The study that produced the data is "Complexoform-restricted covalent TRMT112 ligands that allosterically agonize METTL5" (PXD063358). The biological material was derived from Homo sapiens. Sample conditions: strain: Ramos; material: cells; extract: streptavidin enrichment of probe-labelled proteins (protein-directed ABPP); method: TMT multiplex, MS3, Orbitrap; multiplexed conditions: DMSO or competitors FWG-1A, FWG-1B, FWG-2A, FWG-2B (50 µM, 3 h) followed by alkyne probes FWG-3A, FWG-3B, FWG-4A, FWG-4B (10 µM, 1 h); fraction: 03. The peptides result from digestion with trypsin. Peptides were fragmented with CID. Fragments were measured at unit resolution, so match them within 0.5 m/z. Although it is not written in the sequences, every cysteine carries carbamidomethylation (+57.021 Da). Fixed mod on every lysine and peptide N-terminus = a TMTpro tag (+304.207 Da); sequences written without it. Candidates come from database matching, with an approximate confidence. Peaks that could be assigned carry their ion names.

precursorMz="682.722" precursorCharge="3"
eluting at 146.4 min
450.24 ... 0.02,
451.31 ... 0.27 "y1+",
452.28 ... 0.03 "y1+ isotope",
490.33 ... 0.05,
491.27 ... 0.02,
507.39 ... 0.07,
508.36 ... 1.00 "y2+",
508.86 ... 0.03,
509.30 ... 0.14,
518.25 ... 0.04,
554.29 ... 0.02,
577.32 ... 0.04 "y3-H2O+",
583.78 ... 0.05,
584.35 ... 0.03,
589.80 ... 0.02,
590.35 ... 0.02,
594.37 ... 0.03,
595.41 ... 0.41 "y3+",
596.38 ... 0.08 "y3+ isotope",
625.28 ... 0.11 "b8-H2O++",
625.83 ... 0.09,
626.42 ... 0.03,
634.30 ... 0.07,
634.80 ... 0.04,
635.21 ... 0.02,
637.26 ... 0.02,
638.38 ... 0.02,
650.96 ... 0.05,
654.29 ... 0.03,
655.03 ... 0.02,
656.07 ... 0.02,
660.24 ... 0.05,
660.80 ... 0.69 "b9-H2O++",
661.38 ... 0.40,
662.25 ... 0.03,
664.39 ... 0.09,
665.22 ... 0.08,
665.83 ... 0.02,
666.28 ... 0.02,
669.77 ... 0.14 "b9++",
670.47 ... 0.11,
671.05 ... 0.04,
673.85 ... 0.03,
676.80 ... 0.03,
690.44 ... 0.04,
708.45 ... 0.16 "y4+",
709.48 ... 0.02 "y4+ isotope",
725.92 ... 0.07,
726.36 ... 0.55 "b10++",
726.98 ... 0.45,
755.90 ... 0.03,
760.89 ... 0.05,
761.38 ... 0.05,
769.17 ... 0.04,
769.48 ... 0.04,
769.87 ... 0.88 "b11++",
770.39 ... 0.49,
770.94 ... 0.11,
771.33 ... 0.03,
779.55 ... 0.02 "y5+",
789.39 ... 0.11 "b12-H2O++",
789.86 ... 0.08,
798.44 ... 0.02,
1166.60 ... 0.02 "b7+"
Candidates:
* QSM[Oxidation]WSLLTALSGK (near certain, 98%)
Calculated mass: 2045.1476 Da
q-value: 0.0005
Protein match: Condensin complex subunit 2 (NCAPH, Q15003)
Protein positions: 649-661
Order not shown by the fragments: Q1-L7